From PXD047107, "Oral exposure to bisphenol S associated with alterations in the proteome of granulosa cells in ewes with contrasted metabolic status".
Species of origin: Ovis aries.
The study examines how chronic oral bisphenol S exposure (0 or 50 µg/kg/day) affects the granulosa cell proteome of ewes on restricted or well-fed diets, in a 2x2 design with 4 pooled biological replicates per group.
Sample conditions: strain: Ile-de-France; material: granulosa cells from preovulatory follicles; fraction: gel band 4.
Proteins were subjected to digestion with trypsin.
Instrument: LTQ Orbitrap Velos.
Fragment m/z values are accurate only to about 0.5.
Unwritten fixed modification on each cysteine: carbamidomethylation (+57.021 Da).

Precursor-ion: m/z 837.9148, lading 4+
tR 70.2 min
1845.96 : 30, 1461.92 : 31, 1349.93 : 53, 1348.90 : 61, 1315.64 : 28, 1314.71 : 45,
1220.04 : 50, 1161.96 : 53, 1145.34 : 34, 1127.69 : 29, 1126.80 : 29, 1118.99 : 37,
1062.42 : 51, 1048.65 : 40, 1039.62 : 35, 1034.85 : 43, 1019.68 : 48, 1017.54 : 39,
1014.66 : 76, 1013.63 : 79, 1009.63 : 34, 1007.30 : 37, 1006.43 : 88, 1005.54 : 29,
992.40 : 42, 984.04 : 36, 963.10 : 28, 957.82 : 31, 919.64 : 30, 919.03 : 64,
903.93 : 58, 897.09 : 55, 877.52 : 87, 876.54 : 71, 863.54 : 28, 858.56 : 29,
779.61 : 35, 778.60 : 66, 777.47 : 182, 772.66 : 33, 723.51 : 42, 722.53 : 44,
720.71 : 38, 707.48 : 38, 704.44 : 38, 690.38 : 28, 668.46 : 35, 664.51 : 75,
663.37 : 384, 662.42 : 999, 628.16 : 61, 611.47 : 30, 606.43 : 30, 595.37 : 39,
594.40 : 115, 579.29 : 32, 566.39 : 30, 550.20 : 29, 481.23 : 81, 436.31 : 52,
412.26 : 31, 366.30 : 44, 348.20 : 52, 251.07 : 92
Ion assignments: none made
Rank 1: unknown